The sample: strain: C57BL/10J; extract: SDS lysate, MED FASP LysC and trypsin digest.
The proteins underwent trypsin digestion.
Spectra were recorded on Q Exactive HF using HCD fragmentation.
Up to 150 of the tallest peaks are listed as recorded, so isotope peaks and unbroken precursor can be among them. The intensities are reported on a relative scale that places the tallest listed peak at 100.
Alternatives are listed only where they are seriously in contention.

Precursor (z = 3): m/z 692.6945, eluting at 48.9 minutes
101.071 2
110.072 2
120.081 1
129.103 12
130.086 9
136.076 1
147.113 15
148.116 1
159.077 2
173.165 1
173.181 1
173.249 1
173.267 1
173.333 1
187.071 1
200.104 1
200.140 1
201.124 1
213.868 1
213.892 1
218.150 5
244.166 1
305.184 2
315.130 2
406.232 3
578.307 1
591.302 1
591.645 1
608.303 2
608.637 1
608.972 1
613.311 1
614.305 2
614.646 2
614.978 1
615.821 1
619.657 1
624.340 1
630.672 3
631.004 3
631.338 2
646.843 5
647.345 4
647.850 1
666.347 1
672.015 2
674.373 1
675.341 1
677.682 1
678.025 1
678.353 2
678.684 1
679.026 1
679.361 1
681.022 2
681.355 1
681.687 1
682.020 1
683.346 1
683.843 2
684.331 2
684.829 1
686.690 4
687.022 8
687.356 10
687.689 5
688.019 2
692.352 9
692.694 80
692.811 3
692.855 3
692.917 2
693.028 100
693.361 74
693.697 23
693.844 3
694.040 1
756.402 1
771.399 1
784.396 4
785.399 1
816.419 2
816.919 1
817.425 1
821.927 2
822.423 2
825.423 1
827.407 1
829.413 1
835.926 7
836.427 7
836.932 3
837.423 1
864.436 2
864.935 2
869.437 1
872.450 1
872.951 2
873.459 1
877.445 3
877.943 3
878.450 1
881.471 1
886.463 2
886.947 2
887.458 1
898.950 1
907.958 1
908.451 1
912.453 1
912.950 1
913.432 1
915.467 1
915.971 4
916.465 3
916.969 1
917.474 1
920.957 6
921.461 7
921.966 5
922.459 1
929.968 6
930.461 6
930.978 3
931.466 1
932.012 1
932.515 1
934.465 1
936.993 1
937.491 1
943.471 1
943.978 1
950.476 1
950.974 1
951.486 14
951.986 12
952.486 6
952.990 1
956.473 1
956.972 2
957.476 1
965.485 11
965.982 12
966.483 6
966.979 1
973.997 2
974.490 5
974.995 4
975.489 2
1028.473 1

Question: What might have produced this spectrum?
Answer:
1. GEQIAREHGIRFFETSAK (99%)

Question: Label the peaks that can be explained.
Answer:
- precursor^3, 692.694
- y1, 147.113
- y1-H2O, 129.103
- b17^2 M+1, 965.982
- b17^2, 965.485
- precursor-NH3^3 M+1, 687.356
- y1-NH3, 130.086
- precursor-NH3^3, 687.022
- b16-H2O^2 M+1, 921.461
- b14^2, 835.926
- b14^2 M+1, 836.427
- b16^2 M+1, 930.461
- b16^2, 929.968
- b17^2 M+2, 966.483
- b16-H2O^2, 920.957
- precursor-NH3^3 M+2, 687.689
- y2, 218.150
- y11^2, 646.843
- b16-H2O^2 M+2, 921.966
- precursor-H2O^3, 686.690
- b7, 784.396
- y11^2 M+1, 647.345
- y16^3, 630.672
- y16^3 M+1, 631.004
- y4, 406.232
- b14^2 M+2, 836.932
- b15-H2O^2, 877.445
- b15-H2O^2 M+1, 877.943
- b15^2, 886.463
- y15-NH3^2, 872.951
- y3, 305.184
- y16^3 M+2, 631.338
- b17-NH3^2, 956.972
- Q immonium, 101.071
- H immonium, 110.072
- b3, 315.130
- y14-NH3^2, 816.419
- a2, 159.077
- precursor-NH3^3 M+3, 688.019
- b2, 187.071
- b17-NH3^2 M+1, 957.476
- y15-NH3^2 M+1, 873.459
- b14-NH3^2, 827.407
- a7, 756.402
- y11^2 M+2, 647.850
- b13^2, 771.399
- b15-H2O^2 M+2, 878.450
- b17^2 M+3, 966.979
- y14-NH3^2 M+2, 817.425
- b7 M+1, 785.399
- y2-H2O, 200.140
- y16-NH3^2, 936.993
- y14-NH3^2 M+1, 816.919
- b11^2, 624.340
- b11-NH3^2, 615.821
- y1 M+1, 148.116
- b17-H2O^2, 956.473
- y2-NH3, 201.124
- y16-NH3^2 M+1, 937.491
- y15^2, 881.471
- y7, 829.413
- y10^2, 578.307
- F immonium, 120.081